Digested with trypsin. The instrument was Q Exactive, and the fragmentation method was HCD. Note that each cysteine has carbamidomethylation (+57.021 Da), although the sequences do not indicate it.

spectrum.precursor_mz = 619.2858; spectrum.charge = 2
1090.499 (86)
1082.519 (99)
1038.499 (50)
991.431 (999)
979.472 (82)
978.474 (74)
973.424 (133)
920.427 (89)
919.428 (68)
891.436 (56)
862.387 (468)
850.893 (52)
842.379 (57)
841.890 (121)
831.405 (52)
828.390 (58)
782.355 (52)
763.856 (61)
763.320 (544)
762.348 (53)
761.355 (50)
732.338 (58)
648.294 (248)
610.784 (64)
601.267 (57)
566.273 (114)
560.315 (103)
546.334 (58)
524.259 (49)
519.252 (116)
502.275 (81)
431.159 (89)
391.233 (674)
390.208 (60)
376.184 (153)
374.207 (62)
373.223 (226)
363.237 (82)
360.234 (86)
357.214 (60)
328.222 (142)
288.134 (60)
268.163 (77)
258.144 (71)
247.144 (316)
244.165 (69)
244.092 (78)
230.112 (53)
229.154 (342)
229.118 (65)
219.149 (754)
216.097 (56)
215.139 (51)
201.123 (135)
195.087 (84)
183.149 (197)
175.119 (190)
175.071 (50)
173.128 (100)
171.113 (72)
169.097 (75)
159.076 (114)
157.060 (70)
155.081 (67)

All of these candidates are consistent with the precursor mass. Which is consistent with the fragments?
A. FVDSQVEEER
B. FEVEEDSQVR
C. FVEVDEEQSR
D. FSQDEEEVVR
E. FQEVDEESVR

(C)

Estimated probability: 99%
Annotated peaks:
* 991.431 = y8
* 219.149 = a2
* 763.320 = y6
* 862.387 = y7
* 247.144 = b2
* 648.294 = y5
* 175.119 = y1
* 376.184 = b3
* 201.123 = int(VE-CO)
* 973.424 = y8-H2O
* 519.252 = y4
* 1090.499 = y9
* 229.118 = int(VE)
* 390.208 = y3
* 216.097 = int(QS)